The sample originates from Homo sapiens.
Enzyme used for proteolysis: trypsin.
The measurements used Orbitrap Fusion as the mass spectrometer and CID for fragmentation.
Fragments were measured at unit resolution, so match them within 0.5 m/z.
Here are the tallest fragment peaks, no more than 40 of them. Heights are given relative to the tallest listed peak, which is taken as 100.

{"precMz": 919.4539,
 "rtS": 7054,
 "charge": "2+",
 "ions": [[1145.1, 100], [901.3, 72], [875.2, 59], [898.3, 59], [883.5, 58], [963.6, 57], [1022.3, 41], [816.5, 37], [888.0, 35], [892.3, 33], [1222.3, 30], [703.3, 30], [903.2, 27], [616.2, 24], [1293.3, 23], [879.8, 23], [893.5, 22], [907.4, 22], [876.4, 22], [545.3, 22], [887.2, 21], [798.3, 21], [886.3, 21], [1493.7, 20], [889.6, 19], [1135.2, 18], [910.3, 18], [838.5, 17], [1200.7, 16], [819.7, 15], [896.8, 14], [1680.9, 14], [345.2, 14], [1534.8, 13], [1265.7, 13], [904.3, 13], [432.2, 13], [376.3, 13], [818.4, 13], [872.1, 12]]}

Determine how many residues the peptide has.
14 amino acid residues.

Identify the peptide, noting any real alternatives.
[TMT6plex]-DSLASLFPSEEEER
Match confidence: 0.99

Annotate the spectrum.
345.2	b1
432.2	b2
545.3	b3
616.2	b4
703.3	b5
798.3	b6-H2O
816.5	b6
875.2	y7
910.3	parent-H2O(2+)
963.6	b7
1022.3	y8
1135.2	y9
1222.3	y10
1293.3	y11
1493.7	y13
1534.8	b12

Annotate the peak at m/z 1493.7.
For m/z 1493.7, the assignment is y13: the last 13 residues (SLASLFPSEEEER), charge 1+.

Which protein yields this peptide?
Kinesin light chain 3 (KLC3, Q6P597), residues 172 to 185.

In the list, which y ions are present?
y7, y8, y9, y10, y11 and y13.

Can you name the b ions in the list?
b1, b2, b3, b4, b5, b6, b7 and b12.